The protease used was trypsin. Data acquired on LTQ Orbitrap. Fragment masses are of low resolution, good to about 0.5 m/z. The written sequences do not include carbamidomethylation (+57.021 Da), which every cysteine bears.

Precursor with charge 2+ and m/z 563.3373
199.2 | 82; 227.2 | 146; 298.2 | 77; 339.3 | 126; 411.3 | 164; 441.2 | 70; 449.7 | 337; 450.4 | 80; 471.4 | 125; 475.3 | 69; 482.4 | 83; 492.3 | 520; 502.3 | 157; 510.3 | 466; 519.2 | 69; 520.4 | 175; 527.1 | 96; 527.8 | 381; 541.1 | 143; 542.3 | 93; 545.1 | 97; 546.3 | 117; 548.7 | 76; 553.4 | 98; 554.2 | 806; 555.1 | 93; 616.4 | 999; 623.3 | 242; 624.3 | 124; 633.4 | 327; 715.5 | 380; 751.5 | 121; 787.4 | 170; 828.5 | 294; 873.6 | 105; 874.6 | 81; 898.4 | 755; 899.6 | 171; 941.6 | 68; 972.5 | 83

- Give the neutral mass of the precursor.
  Computed: 1124.660 Da. Method: (m/z − 1.00728) × 2.

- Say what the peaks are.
  y3+ +GTR[Label:13C(6)] 339.3
y4+ +Y 502.3
y6+ +GG 616.4
y7+ +V 715.5
y8+ +L 828.5
y9+ +I 941.6
y9++ 471.4
y10++ +L 527.8
b3+ +ALI 298.2
b4+ +L 411.3
b5+ +V 510.3
b8+ +GGY 787.4
b5-H2O+ 492.3
a5+ 482.4
precursor-H2O++ 554.2

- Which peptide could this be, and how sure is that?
  ALILVGGYGTR[Label:13C(6)]
Reliability: near certain, 99%

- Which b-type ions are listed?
  b3, b4, b5 and b8.

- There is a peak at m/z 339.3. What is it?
  The peak at m/z 339.3 belongs to y3+, i.e. the last 3 residues (GTR), charge 1+.